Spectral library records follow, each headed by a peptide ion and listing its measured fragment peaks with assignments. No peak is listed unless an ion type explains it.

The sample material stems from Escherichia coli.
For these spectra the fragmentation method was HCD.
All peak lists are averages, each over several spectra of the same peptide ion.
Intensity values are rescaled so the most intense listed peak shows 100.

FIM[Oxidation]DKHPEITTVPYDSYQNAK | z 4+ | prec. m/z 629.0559
187.144=9% (internal IT-CO); 197.128=11% (internal VP); 200.139=25% (y2-H2O); 201.123=14% (y2-NH3); 215.139=11% (internal IT); 218.150=11% (y2)
227.102=20% (internal PE); 233.164=69% (a2); 243.109=8% (internal QN); 261.159=24% (b2); 292.129=10% (internal YQ); 315.166=11% (y3-NH3)
332.193=28% (y3); 340.187=10% (internal PEI); 408.193=10% (b3); 442.240=12% (y4-H2O); 460.250=27% (y4); 507.739=29% (b8²⁺)
523.221=9% (b4); 534.245=14% (y9-H2O²⁺); 543.248=57% (y9²⁺); 564.283=25% (b9²⁺); 605.800=20% (b10-H2O²⁺); 614.807=19% (b10²⁺)
623.315=33% (y5); 656.324=60% (b11-H2O²⁺); 665.330=35% (b11²⁺); 705.858=33% (b12-H2O²⁺); 710.347=59% (y6); 714.862=26% (b12²⁺)
770.365=19% (b6-H2O); 825.373=100% (y7); 988.435=49% (y8); 1085.491=23% (y9)
Match probability: 99%

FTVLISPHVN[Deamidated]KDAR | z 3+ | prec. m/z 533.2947
110.072=16% (imm(H)); 120.081=100% (imm(F)); 175.119=12% (y1); 185.165=19% (internal VL-CO); 199.180=11% (internal LI-CO); 209.140=4% (internal HV-CO)
213.160=21% (internal VL); 221.128=53% (a2); 227.175=7% (internal LI); 231.113=41% (b2-H2O); 235.119=17% (internal PH); 237.135=6% (internal HV)
246.156=90% (y2); 249.123=29% (b2); 322.150=4% (internal SPH); 326.244=3% (internal VLI); 330.181=26% (b3-H2O); 334.187=3% (internal PHV)
348.192=5% (b3); 361.183=3% (y3); 420.719=36% (y7²⁺); 449.214=3% (internal PHVN[Deamidated]); 469.246=54% (y8²⁺); 489.278=21% (y4)
503.757=5% (y9-H2O²⁺); 512.762=29% (y9²⁺); 560.304=5% (y10-H2O²⁺); 569.305=23% (y10²⁺); 604.305=33% (y5); 625.846=29% (y11²⁺)
675.381=20% (y12²⁺); 692.335=7% (internal PHVN[Deamidated]KD); 703.371=22% (y6); 725.904=6% (y13²⁺); 840.431=10% (y7); 937.484=31% (y8)
1024.516=23% (y9); 1137.600=8% (y10)
Match probability: 99%

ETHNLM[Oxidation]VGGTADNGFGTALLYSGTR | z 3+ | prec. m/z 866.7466
120.081=61% (imm(F)); 136.076=46% (imm(Y)); 141.066=10% (internal GT-H2O); 155.082=11% (internal TA-H2O); 159.077=11% (internal GT); 173.093=12% (internal TA)
175.119=34% (y1); 185.129=10% (internal AL); 213.088=9% (b2-H2O); 251.104=10% (internal YS); 287.099=9% (internal DNG); 333.190=25% (y3)
420.223=40% (y4); 464.189=13% (b4-H2O); 482.199=16% (b4); 577.272=16% (b5-H2O); 583.284=79% (y5); 595.284=22% (b5)
678.325=11% (b6-CH4SO); 696.369=78% (y6); 724.309=17% (b6-H2O); 742.320=33% (b6); 809.455=72% (y7); 823.382=14% (b7-H2O)
841.384=22% (b7); 880.492=63% (y8); 981.536=25% (y9); 1020.546=19% (y10-H2O); 1038.563=100% (y10); 1185.625=22% (y11)
1242.646=24% (y12)
Match probability: 99%